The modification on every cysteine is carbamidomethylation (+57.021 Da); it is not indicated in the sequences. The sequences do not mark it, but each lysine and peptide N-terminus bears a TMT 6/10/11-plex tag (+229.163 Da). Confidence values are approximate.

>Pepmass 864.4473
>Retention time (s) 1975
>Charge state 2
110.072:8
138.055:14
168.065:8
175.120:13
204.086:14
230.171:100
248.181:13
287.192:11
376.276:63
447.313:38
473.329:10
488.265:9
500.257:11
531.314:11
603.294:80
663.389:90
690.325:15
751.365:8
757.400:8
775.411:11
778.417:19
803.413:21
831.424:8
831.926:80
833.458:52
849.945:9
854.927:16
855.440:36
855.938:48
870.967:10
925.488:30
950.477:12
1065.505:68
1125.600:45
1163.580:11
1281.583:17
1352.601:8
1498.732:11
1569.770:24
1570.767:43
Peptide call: GSNDSIFDSEAK - 99%
Modified residues: only the fixed ones
Theoretical neutral mass: 1726.8779 Da
Precursor error: +1.2 ppm
Share of listed intensity explained: 65%
Cleavages seen: 9 of 11
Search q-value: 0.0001
Observed mass: 1726.880 Da
Residues the ladder does not order: S2-N3, S9-E10
Peak assignments: 376.276 = y1, 447.313 = y2, 663.389 = y4, 778.417 = y5, 925.488 = y6, 1125.600 = y8, 287.192 = b1, 488.265 = b3, 603.294 = b4, 690.325 = b5, 803.413 = b6, 950.477 = b7, 1065.505 = b8, 1281.583 = b10, 775.411 = a6, 855.440 = precursor-H2O^2, 855.938 = precursor-NH3^2, 230.171 = intact tag

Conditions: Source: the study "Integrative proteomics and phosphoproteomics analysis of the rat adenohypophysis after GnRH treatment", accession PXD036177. Source organism: Rattus norvegicus. Recorded for this sample: material: adenohypophysis; multiplexed conditions: negative control and GnRH (gonadorelin) treated. The protease used was trypsin. The measurements used Q Exactive HF as the mass spectrometer and HCD for fragmentation.